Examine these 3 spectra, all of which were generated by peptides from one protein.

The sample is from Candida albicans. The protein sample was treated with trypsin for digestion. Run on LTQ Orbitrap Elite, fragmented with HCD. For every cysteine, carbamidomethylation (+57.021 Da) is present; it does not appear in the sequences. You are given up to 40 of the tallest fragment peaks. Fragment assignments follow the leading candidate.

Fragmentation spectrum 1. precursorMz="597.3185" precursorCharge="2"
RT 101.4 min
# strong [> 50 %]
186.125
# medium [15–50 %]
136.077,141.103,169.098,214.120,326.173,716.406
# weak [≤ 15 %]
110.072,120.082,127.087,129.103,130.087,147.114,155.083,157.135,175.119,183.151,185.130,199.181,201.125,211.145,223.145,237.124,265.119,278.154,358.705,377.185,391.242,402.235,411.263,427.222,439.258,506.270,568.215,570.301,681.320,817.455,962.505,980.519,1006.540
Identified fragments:
m/z 147.114: y1 +K
m/z 278.154: y2 +M
m/z 391.242: y3 +I
m/z 506.270: y4 +D
m/z 716.406: y6 +PL
m/z 358.705: y6++
m/z 817.455: y7 +T
m/z 980.519: y8 +Y
m/z 214.120: b2 +NV
m/z 377.185: b3 +Y
m/z 129.103: y1-H2O
m/z 130.087: y1-NH3
m/z 962.505: y8-H2O
m/z 186.125: a2
m/z 183.151: internal PL-CO
m/z 211.145: internal PL
m/z 237.124: internal YT-CO
m/z 265.119: internal YT
m/z 326.173: internal PLD
m/z 427.222: internal TPLD
m/z 439.258: internal PLDI
m/z 570.301: internal PLDIM
m/z 136.077: imm. Y
Putative peptide: NVYTPLDIMK
Confidence: 99%

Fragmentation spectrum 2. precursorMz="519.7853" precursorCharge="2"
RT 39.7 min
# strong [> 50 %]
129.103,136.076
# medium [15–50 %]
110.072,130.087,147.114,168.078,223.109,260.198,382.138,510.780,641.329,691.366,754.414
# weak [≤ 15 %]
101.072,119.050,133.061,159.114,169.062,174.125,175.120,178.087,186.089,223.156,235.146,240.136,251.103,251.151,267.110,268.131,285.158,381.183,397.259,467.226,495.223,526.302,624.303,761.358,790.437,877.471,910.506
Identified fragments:
m/z 147.114: y1 +K
m/z 260.198: y2 +L
m/z 397.259: y3 +H
m/z 526.302: y4 +E
m/z 641.329: y5 +D
m/z 754.414: y6 +L
m/z 910.506: y8 +GV
m/z 186.089: b2 +QG
m/z 285.158: b3 +V
m/z 129.103: y1-H2O
m/z 130.087: y1-NH3
m/z 168.078: b2-H2O
m/z 169.062: b2-NH3
m/z 268.131: b3-NH3
m/z 624.303: b6-H2O
m/z 761.358: b7-H2O
m/z 381.183: b7-H2O++
m/z 101.072: a1
m/z 510.780: p-H2O++
m/z 223.156: internal HL-CO
m/z 251.151: internal HL
m/z 267.110: internal EH
m/z 382.138: internal DEH
m/z 495.223: internal LDEH
m/z 110.072: imm. H
Putative peptide: QGVLDEHLK
Confidence: 99%

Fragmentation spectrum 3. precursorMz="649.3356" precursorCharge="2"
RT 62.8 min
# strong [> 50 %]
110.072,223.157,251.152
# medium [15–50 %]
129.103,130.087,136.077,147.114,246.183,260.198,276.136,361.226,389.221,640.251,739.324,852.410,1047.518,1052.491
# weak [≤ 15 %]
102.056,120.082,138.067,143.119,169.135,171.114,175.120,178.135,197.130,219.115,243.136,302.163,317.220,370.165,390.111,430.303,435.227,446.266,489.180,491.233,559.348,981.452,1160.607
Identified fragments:
m/z 147.114: y1 +K
m/z 246.183: y2 +V
m/z 317.220: y3 +A
m/z 446.266: y4 +E
m/z 559.348: y5 +L
m/z 1047.518: y9
m/z 1160.607: y10 +L
m/z 251.152: b2 +HL
m/z 640.251: b5 +CND
m/z 739.324: b6 +V
m/z 370.165: b6++
m/z 852.410: b7 +L
m/z 981.452: b8 +E
m/z 491.233: b8++
m/z 1052.491: b9 +A
m/z 129.103: y1-H2O
m/z 130.087: y1-NH3
m/z 223.157: a2
m/z 143.119: internal AV-CO
m/z 171.114: internal AV
m/z 243.136: internal LE
m/z 390.111: internal CND
m/z 489.180: internal CNDV
m/z 102.056: imm. E
m/z 110.072: imm. H
Putative peptide: HLCNDVLEAVK
Confidence: 99%

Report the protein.
Phosphatidyl synthase (SRG1, A0A1D8PNE5).

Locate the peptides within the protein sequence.
NVYTPLDIMK (219-228), QGVLDEHLK (364-372), HLCNDVLEAVK (498-508).

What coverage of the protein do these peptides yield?
They account for 30 of the protein's 597 residues (5%).